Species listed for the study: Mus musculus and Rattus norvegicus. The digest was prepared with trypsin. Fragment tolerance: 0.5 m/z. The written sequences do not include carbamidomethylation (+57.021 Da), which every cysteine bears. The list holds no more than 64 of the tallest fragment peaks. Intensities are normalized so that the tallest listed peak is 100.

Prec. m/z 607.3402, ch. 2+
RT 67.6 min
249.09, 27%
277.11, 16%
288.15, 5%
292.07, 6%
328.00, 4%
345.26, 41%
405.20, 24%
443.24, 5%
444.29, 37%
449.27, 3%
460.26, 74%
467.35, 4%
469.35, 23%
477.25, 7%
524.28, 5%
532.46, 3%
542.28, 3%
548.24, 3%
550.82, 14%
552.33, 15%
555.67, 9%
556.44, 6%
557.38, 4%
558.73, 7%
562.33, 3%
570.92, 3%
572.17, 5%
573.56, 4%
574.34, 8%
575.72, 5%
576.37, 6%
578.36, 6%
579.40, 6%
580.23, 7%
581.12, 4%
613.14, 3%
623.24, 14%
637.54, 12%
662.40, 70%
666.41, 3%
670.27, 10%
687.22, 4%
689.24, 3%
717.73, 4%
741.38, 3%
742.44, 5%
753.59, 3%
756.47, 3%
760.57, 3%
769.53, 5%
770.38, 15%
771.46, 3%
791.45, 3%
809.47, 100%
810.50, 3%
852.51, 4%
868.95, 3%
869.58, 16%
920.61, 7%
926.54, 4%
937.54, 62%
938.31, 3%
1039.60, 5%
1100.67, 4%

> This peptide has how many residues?
10 amino acid residues.

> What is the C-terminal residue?
Arginine, symbol R.

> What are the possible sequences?
LYQFAFVGLR
Chance of being right: 0.99

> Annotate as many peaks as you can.
288.15 is y2, 345.26 is y3, 444.29 is y4, 662.40 is y6, 809.47 is y7, 937.54 is y8, 469.35 is y8^2+, 1100.67 is y9, 550.82 is y9^2+, 277.11 is b2, 405.20 is b3, 552.33 is b4, 623.24 is b5, 770.38 is b6, 869.58 is b7, 926.54 is b8, 1039.60 is b9, 574.34 is y5-NH3, 791.45 is y7-H2O, 852.51 is b7-NH3, 249.09 is a2, 524.28 is a4, 742.44 is a6, 771.46 is b6 M+1, 810.50 is y7 M+1